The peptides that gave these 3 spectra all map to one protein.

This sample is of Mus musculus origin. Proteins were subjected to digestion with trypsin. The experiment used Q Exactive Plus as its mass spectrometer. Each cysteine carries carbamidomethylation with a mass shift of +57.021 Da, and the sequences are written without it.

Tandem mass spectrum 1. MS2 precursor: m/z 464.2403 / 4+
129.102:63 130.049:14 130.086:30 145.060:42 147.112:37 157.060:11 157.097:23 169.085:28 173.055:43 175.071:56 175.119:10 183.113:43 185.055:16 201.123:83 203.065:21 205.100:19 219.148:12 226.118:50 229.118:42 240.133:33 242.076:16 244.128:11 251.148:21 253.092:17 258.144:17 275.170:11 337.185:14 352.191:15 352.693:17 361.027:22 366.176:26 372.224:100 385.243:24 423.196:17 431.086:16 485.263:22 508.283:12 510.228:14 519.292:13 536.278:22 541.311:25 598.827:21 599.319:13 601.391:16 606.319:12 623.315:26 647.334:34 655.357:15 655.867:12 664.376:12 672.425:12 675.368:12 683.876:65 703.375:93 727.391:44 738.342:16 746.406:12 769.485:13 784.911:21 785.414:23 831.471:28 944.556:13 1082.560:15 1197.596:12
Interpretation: GDLDSGLDHLKPSFPQK - 99%
Fragment matches: [(147.11, "y1 +K"), (275.17, "y2 +Q"), (372.22, "y3 +P"), (519.29, "y4 +F"), (606.32, "y5 +S"), (703.38, "y6 +P"), (352.19, "y6(2+)"), (831.47, "y7 +K"), (944.56, "y8 +L"), (541.31, "y9(2+) +H"), (598.83, "y10(2+) +D"), (683.88, "y12(2+) +GL"), (727.39, "y13(2+) +S"), (485.26, "y13(3+)"), (784.91, "y14(2+) +D"), (173.06, "b2 +GD"), (129.10, "y1-H2O"), (130.09, "y1-NH3"), (675.37, "y12-NH3(2+)"), (145.06, "a2"), (258.14, "a3"), (175.07, "internal DS-CO"), (185.06, "internal DS-H2O"), (201.12, "internal DL-CO"), (203.07, "internal DS"), (226.12, "internal PQ"), (229.12, "internal DL"), (251.15, "internal HL"), (253.09, "internal DH"), (366.18, "internal LDH"), (423.20, "internal GLDH"), (785.41, "y14(2+) 13C")]

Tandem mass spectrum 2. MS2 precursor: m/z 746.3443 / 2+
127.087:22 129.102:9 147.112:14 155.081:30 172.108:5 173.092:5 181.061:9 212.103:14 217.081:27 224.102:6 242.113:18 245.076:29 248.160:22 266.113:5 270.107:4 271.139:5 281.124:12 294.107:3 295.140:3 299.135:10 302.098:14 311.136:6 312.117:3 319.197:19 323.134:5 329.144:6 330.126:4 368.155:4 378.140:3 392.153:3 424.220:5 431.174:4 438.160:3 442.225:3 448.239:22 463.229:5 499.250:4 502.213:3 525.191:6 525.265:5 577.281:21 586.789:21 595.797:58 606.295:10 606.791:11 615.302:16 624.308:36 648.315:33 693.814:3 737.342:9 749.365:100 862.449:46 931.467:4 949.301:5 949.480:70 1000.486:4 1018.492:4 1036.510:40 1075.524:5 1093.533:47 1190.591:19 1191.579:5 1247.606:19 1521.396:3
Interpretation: DEGPGSSITAEEATK - 99%
Fragment matches: [(147.11, "y1 +K"), (248.16, "y2 +T"), (319.20, "y3 +A"), (448.24, "y4 +E"), (577.28, "y5 +E"), (648.32, "y6 +A"), (749.37, "y7 +T"), (862.45, "y8 +I"), (949.48, "y9 +S"), (1036.51, "y10 +S"), (1093.53, "y11 +G"), (1190.59, "y12 +P"), (595.80, "y12(2+)"), (1247.61, "y13 +G"), (624.31, "y13(2+)"), (245.08, "b2 +DE"), (302.10, "b3 +G"), (129.10, "y1-H2O"), (931.47, "y9-H2O"), (1075.52, "y11-H2O"), (586.79, "y12-H2O(2+)"), (615.30, "y13-H2O(2+)"), (438.16, "b5-H2O"), (525.19, "b6-H2O"), (217.08, "a2"), (737.34, "precursor-H2O(2+)"), (127.09, "internal GP-CO"), (155.08, "internal GP"), (173.09, "internal TA"), (212.10, "internal GPG"), (224.10, "internal PGS-H2O"), (242.11, "internal PGS"), (299.14, "internal GPGS"), (312.12, "internal AEE-H2O"), (329.14, "internal PGSS"), (330.13, "internal AEE"), (431.17, "internal TAEE")]

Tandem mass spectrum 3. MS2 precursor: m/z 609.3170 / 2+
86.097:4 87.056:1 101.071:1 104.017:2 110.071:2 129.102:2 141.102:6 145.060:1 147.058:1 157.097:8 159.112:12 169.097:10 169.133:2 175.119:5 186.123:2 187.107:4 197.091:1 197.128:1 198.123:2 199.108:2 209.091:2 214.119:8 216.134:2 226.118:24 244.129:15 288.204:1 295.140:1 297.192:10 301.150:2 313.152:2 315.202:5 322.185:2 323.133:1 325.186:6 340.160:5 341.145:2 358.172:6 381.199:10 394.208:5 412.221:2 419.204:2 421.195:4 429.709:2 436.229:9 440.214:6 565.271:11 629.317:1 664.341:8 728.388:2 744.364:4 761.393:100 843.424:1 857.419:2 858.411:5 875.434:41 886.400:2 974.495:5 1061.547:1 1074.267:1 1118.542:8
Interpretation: VGSVNPVENFR - 99%
Fragment matches: [(175.12, "y1 +R"), (322.19, "y2 +F"), (436.23, "y3 +N"), (565.27, "y4 +E"), (664.34, "y5 +V"), (761.39, "y6 +P"), (381.20, "y6(2+)"), (875.43, "y7 +N"), (974.50, "y8 +V"), (157.10, "b2 +VG"), (244.13, "b3 +S"), (419.20, "y3-NH3"), (744.36, "y6-NH3"), (857.42, "y7-H2O"), (858.41, "y7-NH3"), (429.71, "y7-NH3(2+)"), (226.12, "b3-H2O"), (325.19, "b4-H2O"), (440.21, "b5-NH3"), (129.10, "a2"), (216.13, "a3"), (145.06, "internal GS"), (159.11, "internal SV-CO"), (169.10, "internal SV-H2O"), (169.13, "internal PV-CO"), (186.12, "internal VN-CO"), (187.11, "internal SV"), (197.13, "internal PV"), (214.12, "internal VN"), (301.15, "internal SVN"), (358.17, "internal GSVN"), (87.06, "immonium N")]

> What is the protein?
X-ray repair cross-complementing protein 5 (Xrcc5, P27641).

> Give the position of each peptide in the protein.
GDLDSGLDHLKPSFPQK (179-195), VGSVNPVENFR (590-600), DEGPGSSITAEEATK (690-704).

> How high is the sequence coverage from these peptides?
6% coverage, from 43 of 732 residues.